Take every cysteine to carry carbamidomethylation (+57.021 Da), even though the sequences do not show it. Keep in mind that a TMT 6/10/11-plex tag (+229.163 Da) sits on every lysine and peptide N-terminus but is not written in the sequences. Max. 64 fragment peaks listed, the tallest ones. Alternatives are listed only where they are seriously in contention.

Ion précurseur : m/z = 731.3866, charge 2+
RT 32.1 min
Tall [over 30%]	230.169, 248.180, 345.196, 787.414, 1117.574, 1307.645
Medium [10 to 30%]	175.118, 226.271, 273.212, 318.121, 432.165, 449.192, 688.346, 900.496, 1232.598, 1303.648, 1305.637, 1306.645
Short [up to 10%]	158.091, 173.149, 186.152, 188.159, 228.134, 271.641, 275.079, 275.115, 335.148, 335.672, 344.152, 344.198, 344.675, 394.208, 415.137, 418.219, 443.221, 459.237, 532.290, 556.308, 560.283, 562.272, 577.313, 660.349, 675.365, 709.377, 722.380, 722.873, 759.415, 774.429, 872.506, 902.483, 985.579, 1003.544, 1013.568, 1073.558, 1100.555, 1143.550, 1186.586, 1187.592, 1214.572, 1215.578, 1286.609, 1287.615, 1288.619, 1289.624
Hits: {"N[Deamidated]NTQVLINCR": 0.99}
Elemental formula: C57[13C]4H105N18[15N]O20S | Monoisotopic mass: 1460.7609 Da | Mass error: -1.5 ppm | Bonds covered: 9 of 9 | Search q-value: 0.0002 | Protein match: Small nuclear ribonucleoprotein Sm D2 (SNRPD2, P62316) | Species: Homo sapiens | Observed mass: 1460.759 Da
Fragment ions:
mz,ion
345.196,b1+
1117.574,y9+
230.169,whole tag
787.414,b5+
688.346,b4+
900.496,b6+
175.118,y1+
432.165,y3-NH3+
318.121,y2-NH3+
449.192,y3+
1003.544,y8+
675.365,y5+
560.283,b3+
759.415,a5+
1013.568,b7+
774.429,y6+
1100.555,y9-NH3+
722.873,precursor-NH3++
459.237,b2+
335.148,y2+
660.349,a4+
443.221,internal-NTQV
902.483,y7+
562.272,y4+
158.091,y1-NH3+
275.079,internal-NC
722.380,precursor-H2O++
228.134,internal-QV
532.290,a3+
985.579,a7+
872.506,a6+

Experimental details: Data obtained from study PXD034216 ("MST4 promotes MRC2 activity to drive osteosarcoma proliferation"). Species of origin: Homo sapiens. Recorded for this sample: strain: SaOS-2; material: osteosarcoma cells; tmt mix: MST4 overexpression and empty vector control, three replicates each. The enzyme used for digestion was trypsin. Measured on Orbitrap Fusion (HCD).